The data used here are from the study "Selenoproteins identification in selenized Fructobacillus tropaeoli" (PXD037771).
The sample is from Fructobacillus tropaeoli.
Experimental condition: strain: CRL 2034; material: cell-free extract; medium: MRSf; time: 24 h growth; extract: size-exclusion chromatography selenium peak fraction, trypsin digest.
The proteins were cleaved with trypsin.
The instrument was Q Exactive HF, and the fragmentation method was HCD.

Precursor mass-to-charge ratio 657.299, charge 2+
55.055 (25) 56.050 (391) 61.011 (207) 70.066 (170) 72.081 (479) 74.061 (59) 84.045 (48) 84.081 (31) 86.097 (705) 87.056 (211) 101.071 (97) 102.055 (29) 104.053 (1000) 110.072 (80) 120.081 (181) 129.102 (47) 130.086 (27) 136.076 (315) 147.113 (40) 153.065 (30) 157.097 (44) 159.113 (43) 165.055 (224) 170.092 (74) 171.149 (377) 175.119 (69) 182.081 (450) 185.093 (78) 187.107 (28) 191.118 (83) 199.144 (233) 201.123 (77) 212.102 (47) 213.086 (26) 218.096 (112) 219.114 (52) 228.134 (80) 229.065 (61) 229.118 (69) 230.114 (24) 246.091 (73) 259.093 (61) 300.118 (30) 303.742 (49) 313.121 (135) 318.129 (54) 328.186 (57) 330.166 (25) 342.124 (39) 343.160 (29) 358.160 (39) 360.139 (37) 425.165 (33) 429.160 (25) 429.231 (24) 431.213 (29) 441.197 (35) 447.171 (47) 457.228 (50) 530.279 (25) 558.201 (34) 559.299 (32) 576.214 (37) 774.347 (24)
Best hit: VVEETTDINMY 0.99
Elemental formula: C56H88N12O22S
Monoisotopic mass: 1312.5857 Da
Share of listed intensity explained: 67%
Bonds covered: 6 of 10
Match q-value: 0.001
From protein: UTP--glucose-1-phosphate uridylyltransferase (galU, A0A3F3H6T5)
Residues: 89-99
Species: Fructobacillus tropaeoli
Observed mass: 1312.583 Da
Cleavage: one end was not made by the enzyme
Order not shown by the fragments: T5-D7, I8-N9
Explained peaks:
m/z 72.08: Imm-V
m/z 74.06: Imm-T
m/z 84.05: Imm-E-H2O
m/z 86.10: Imm-L/I
m/z 87.06: Imm-N
m/z 102.06: Imm-E
m/z 104.05: Imm-M
m/z 136.08: Imm-Y
m/z 171.15: a2
m/z 182.08: y1
m/z 199.14: b2
m/z 201.12: internal VE-CO
m/z 218.10: internal NM-CO
m/z 228.13: internal IN
m/z 229.12: internal VE
m/z 246.09: internal NM
m/z 259.09: internal EE
m/z 300.12: internal TTD-H2O
m/z 313.12: y2
m/z 318.13: internal TTD
m/z 328.19: b3
m/z 330.17: internal TDI
m/z 343.16: internal DIN
m/z 358.16: internal VEE
m/z 360.14: internal EET
m/z 429.23: a4
m/z 431.21: internal TTDI
m/z 447.17: internal ETTD
m/z 457.23: b4
m/z 774.35: b7